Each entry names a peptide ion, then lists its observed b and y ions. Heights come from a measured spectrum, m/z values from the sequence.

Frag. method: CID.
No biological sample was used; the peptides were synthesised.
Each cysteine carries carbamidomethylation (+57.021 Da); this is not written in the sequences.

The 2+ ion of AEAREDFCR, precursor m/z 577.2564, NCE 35
(175.119 2) [y1]
(428.225 2) [b4]
(477.217 100) [y7(2+)]
(482.218 29) [y3]
(557.268 2) [b5]
(597.245 4) [y4]
(672.295 26) [b6]
(726.288 6) [y5]
(819.363 3) [b7]
(979.394 3) [b8]

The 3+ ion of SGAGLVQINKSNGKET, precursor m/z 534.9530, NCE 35
(216.098 6) [b3]
(273.119 3) [b4]
(382.201 3) [y7(2+)]
(386.203 15) [b5]
(434.225 3) [y4]
(439.222 7) [y8(2+)]
(484.780 3) [b10(2+)]
(485.272 9) [b6]
(495.764 10) [y9(2+)]
(548.267 3) [y5]
(559.794 16) [y10(2+)]
(585.317 3) [b12(2+)]
(609.328 100) [y11(2+)]
(613.330 3) [b7]
(635.299 9) [y6]
(665.870 11) [y12(2+)]
(677.875 1) [b14(2+)]
(694.381 89) [y13(2+)]
(726.414 2) [b8]
(729.899 53) [y14(2+)]
(742.397 11) [b15(2+)]
(758.410 12) [y15(2+)]
(840.457 1) [b9]

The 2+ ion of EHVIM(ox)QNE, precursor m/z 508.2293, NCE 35
(262.103 30) [y2]
(366.177 15) [b3]
(377.681 10) [b6(2+)]
(390.162 30) [y3]
(434.703 100) [b7(2+)]
(443.708 15) [y7(2+)]
(479.261 65) [b4]
(537.197 45) [y4]
(626.297 60) [b5]
(650.281 15) [y5]
(749.350 10) [y6]
(754.355 45) [b6]
(868.398 35) [b7]
(886.409 5) [y7]

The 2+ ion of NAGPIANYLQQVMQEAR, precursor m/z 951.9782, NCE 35
(375.199 14) [y3]
(453.246 4) [b5]
(503.257 26) [y4]
(524.283 4) [b6]
(634.298 67) [y5]
(638.326 3) [b7]
(725.859 2) [y12(2+)]
(733.366 31) [y6]
(801.389 8) [b8]
(830.927 63) [y14(2+)]
(859.438 100) [y15(2+)]
(861.425 49) [y7]
(894.957 17) [y16(2+)]
(914.473 9) [b9]
(989.483 58) [y8]
(1042.532 8) [b10]
(1102.567 55) [y9]
(1170.590 7) [b11]
(1265.631 41) [y10]
(1269.659 22) [b12]
(1379.674 76) [y11]
(1400.699 12) [b13]
(1450.711 41) [y12]
(1528.758 9) [b14]
(1563.795 2) [y13]
(1657.800 5) [b15]
(1660.848 10) [y14]
(1717.869 2) [y15]
(1728.837 8) [b16]

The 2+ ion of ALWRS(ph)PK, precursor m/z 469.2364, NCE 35
(147.113 12) [y1]
(185.128 19) [b2]
(244.166 100) [y2]
(284.136 2) [y4(2+)]
(347.657 10) [b5(2+)]
(371.208 34) [b3]
(377.176 86) [y5(2+)]
(411.164 53) [y3]
(433.718 31) [y6(2+)]
(527.309 21) [b4]
(567.265 24) [y4]
(694.307 81) [b5]
(753.344 44) [y5]
(791.360 6) [b6]
(866.428 2) [y6]

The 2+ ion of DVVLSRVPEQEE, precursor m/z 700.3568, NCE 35
(215.103 1) [b2]
(277.103 2) [y2]
(314.171 5) [b3]
(405.162 2) [y3]
(427.255 3) [b4]
(514.287 2) [b5]
(543.775 3) [y9(2+)]
(562.309 2) [b10(2+)]
(593.309 10) [y10(2+)]
(626.830 14) [b11(2+)]
(631.257 96) [y5]
(670.388 20) [b6]
(730.325 19) [y6]
(769.457 100) [b7]
(866.509 2) [b8]
(886.427 5) [y7]
(973.458 12) [y8]
(995.552 6) [b9]
(1086.543 7) [y9]
(1123.611 11) [b10]
(1185.611 1) [y10]

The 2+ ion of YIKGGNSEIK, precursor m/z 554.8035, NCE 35
(260.197 10) [y2]
(277.155 8) [b2]
(405.250 2) [b3]
(416.730 100) [y8(2+)]
(425.209 2) [b8(2+)]
(462.271 3) [b4]
(473.272 14) [y9(2+)]
(476.271 4) [y4]
(481.751 3) [b9(2+)]
(519.293 4) [b5]
(590.314 2) [y5]
(633.336 2) [b6]
(647.336 7) [y6]
(704.357 71) [y7]
(720.367 1) [b7]
(832.452 53) [y8]
(849.410 12) [b8]
(945.536 2) [y9]
(962.494 14) [b9]

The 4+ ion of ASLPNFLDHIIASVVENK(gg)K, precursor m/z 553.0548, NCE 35
(366.206 2) [y5(2+)]
(503.294 2) [y3]
(614.335 1) [y15(3+)]
(632.336 5) [y4]
(646.854 100) [b12(2+)]
(684.381 30) [y17(3+)]
(690.370 1) [b13(2+)]
(713.392 6) [y18(3+)]
(731.405 7) [y5]
(789.438 2) [b15(2+)]
(790.444 3) [y13(2+)]

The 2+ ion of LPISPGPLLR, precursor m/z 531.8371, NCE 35
(175.119 1) [y1]
(211.144 17) [b2]
(324.228 9) [b3]
(326.711 18) [y6(2+)]
(370.227 5) [y7(2+)]
(411.260 24) [b4]
(426.769 2) [y8(2+)]
(475.295 98) [y9(2+)]
(498.340 4) [y4]
(508.313 2) [b5]
(555.361 7) [y5]
(652.414 100) [y6]
(739.446 78) [y7]
(852.530 37) [y8]
(888.555 2) [b9]
(949.583 3) [y9]

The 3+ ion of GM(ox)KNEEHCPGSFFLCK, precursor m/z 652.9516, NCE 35
(288.626 1) [b5(2+)]
(307.143 6) [y2]
(357.686 1) [y5(2+)]
(401.202 1) [y6(2+)]
(420.228 4) [y3]
(421.677 9) [b7(2+)]
(447.202 6) [b4]
(478.239 29) [y8(2+)]
(501.692 68) [b8(2+)]
(550.218 6) [b9(2+)]
(558.254 26) [y9(2+)]
(567.296 12) [y4]
(576.245 14) [b5]
(578.729 9) [b10(2+)]
(622.245 9) [b11(2+)]
(626.784 22) [y10(2+)]
(691.305 22) [y11(2+)]
(695.779 4) [b12(2+)]
(705.287 6) [b6]
(714.364 6) [y5]
(755.826 6) [y12(2+)]
(769.314 10) [b13(2+)]
(801.396 12) [y6]
(812.848 35) [y13(2+)]
(825.856 10) [b14(2+)]
(842.346 16) [b7]
(858.418 13) [y7]
(876.895 39) [y14(2+)]
(905.871 14) [b15(2+)]
(955.471 100) [y8]
(1002.377 10) [b8]
(1115.501 10) [y9]

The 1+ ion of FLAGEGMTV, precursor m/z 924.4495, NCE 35
(332.197 5) [b3]
(389.218 10) [b4]
(407.196 3) [y4]
(518.261 36) [b5]
(536.238 6) [y5]
(575.282 44) [b6]
(593.260 51) [y6]
(664.297 70) [y7]
(706.323 95) [b7]
(777.381 3) [y8]
(807.371 100) [b8]

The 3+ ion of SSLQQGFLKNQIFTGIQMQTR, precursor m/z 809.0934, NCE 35
(276.167 9) [y2]
(288.155 4) [b3]
(332.166 2) [y5(2+)]
(388.708 2) [y6(2+)]
(404.225 13) [y3]
(416.214 6) [b4]
(417.219 2) [y7(2+)]
(467.742 8) [y8(2+)]
(495.274 3) [b9(2+)]
(535.266 50) [y4]
(541.277 24) [y9(2+)]
(544.273 9) [b5]
(552.296 5) [b10(2+)]
(597.819 7) [y10(2+)]
(601.294 4) [b6]
(616.325 34) [b11(2+)]
(663.324 83) [y5]
(672.867 75) [b12(2+)]
(718.869 6) [y12(2+)]
(746.401 45) [b13(2+)]
(748.362 8) [b7]
(776.408 42) [y6]
(782.917 25) [y13(2+)]
(796.925 28) [b14(2+)]
(825.436 23) [b15(2+)]
(833.430 85) [y7]
(839.459 14) [y14(2+)]
(861.446 18) [b8]
(881.978 48) [b16(2+)]
(912.993 6) [y15(2+)]
(934.477 65) [y8]
(941.504 19) [y16(2+)]
(946.007 27) [b17(2+)]
(989.541 11) [b9]
(1005.533 22) [y17(2+)]
(1011.527 21) [b18(2+)]
(1069.562 6) [y18(2+)]
(1075.557 28) [b19(2+)]
(1081.546 100) [y9]
(1103.584 10) [b10]
(1126.081 14) [b20(2+)]
(1169.620 2) [y20(2+)]
(1194.630 12) [y10]
(1231.643 6) [b11]
(1322.688 1) [y11]
(1344.727 18) [b12]
(1436.731 1) [y12]
(1491.795 5) [b13]